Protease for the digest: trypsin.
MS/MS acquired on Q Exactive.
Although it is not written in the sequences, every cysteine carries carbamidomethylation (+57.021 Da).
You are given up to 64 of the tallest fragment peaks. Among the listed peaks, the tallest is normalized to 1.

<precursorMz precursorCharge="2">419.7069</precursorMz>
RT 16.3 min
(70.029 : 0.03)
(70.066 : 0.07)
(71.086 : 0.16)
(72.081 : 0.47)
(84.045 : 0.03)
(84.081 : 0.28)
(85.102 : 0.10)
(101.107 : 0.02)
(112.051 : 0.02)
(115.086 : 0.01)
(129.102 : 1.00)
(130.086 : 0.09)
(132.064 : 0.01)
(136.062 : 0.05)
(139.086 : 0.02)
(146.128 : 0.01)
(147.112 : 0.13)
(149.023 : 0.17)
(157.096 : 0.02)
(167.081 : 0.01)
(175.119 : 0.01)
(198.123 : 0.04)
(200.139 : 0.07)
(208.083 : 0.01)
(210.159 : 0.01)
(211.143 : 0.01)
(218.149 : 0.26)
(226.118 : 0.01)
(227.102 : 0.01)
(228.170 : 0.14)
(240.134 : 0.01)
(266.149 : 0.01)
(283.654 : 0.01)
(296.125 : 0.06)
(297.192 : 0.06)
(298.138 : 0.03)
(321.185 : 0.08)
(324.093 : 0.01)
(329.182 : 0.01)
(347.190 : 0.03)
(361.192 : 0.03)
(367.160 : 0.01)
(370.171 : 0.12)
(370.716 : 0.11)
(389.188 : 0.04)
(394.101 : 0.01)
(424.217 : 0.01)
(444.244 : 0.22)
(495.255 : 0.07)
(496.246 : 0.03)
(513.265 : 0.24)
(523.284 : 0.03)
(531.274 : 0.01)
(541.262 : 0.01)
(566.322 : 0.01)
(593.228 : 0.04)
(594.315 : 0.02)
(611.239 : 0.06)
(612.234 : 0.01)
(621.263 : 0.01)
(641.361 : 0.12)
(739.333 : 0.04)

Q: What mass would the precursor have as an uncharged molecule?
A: 837.399 Da = 2 × (m/z − 1.00728).

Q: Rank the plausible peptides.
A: VKS[+79.9663]PEAK
Confidence: confident
Also possible: none

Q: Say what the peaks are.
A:
immonium P	70.066
immonium V	72.081
immonium E-H2O	84.045
immonium K-NH3	84.081
immonium K	101.107
y1-H2O	129.102
y1-NH3	130.086
y1	147.112
y2-H2O	200.139
b2-H2O	210.159
b2-NH3	211.143
y2	218.149
int. PE	227.102
b2	228.170
b3-H3PO4	297.192
int. PEA	298.138
y6-H3PO4^2+	321.185
y3-H2O	329.182
y3	347.190
y6^2+	370.171
parent-H3PO4^2+	370.716
int. S[+79.9663]PE	394.101
y4	444.244
y5-H3PO4	513.265
b5-H3PO4	523.284
y5-H2O	593.228
b6-H3PO4	594.315
y5	611.239
b5	621.263
y6-H3PO4	641.361
y6	739.333

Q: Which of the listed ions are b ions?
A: b2 and b5.